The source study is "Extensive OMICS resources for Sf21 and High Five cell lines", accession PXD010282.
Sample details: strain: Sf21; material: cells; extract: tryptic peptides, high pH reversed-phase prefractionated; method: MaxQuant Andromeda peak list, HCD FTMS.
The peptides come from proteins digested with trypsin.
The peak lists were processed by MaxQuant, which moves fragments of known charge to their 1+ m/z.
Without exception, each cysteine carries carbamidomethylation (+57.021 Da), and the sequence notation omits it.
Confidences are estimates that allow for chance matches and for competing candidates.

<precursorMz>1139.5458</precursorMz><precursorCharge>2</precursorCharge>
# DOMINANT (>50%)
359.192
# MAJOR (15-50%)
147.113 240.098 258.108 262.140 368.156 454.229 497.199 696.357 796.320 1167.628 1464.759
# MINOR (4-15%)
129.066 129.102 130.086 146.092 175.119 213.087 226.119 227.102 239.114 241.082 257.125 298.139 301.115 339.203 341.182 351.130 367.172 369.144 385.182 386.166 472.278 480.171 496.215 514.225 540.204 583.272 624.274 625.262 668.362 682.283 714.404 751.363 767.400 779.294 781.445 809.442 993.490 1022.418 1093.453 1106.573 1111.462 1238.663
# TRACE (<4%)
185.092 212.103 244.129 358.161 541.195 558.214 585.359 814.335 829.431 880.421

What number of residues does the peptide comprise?
Peptide length = 20 residues.

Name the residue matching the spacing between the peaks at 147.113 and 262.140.
Observed difference: 115.027. Matching residue: aspartate (D). Residue mass: 115.027.

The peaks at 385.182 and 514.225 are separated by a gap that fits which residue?
It works out to 129.043, which fits glutamate (E) (residue mass 129.043).

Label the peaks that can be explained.
y1 (147.113); y2 (262.140); y3 (359.192); y4 (472.278); y5 (585.359); y6 (714.404); y7 (829.431); y10 (1167.628); y11 (1238.663); y13 (1464.759); b2 (257.125); b3 (385.182); b4 (514.225); b7 (814.335); b10 (1111.462); y1-H2O (129.102); y1-NH3 (130.086); y2-H2O (244.129); y3-H2O (341.182); b2-H2O (239.114); b2-NH3 (240.098); b3-H2O (367.172); b3-NH3 (368.156); b4-H2O (496.215); b4-NH3 (497.199); b5-H2O (624.274); b5-NH3 (625.262); b6-NH3 (682.283); b7-H2O (796.320); b9-H2O (1022.418); b10-H2O (1093.453); DP-CO internal (185.092); DP internal (213.087); PQ internal (226.119); PE internal (227.102); QE internal (258.108); PEA internal (298.139); QGD internal (301.115); PQL internal (339.203); LDE internal (358.161); QQE internal (386.166); PQLD internal (454.229); PQLDE internal (583.272); PQLDEL internal (696.357)

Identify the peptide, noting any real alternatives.
QQQEQGDPEAPQLDELIPDK
Assignment confidence: 99%